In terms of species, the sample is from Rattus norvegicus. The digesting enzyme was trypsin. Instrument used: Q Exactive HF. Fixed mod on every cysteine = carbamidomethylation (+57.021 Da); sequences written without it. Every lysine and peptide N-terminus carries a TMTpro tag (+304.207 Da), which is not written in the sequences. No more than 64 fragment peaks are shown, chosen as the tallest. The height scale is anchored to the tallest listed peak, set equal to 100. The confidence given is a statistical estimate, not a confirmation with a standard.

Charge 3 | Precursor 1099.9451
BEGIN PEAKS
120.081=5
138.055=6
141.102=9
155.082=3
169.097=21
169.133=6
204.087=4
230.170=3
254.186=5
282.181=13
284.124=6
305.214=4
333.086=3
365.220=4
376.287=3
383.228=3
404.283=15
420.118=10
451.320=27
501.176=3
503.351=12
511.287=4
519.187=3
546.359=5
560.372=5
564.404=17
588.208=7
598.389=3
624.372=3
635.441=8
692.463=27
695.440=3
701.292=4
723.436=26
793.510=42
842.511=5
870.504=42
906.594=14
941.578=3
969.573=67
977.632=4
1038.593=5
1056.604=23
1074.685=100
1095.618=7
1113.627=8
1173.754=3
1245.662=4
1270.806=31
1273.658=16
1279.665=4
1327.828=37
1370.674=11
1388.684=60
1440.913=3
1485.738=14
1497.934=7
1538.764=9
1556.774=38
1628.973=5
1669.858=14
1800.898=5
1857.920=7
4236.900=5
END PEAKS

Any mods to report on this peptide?
No reportable modification.

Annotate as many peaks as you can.
120.08 immonium F
141.10 PA-28 internal
155.08 GP internal
169.10 PA internal
282.18 PAI internal
284.12 DPA internal
305.21 whole tag
333.09 GCD internal
365.22 PVPA internal
376.29 a1
383.23 PAIT internal
404.28 b1
420.12 SGCD internal
451.32 y1
503.35 b2
511.29 PAITGA internal
560.37 b3
564.40 y2
635.44 y3
692.46 y4
695.44 a4
723.44 b4
793.51 y5
842.51 a5
870.50 b5
906.59 y6
941.58 a6
969.57 b6
977.63 y7
1038.59 b7-18
1056.60 b7
1074.69 y8
1095.62 b8-18
1113.63 b8
1173.75 y9
1245.66 a9
1270.81 y10
1273.66 b9
1327.83 y11
1370.67 b10-18
1388.68 b10
1440.91 y12
1485.74 b11
1497.93 y13
1538.76 b12-18
1556.77 b12
1628.97 y14
1669.86 b13
1800.90 b14
1857.92 b15

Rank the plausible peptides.
#1 VVGYFVSGCDPAIMGIGPVPAITGALK, probability 0.99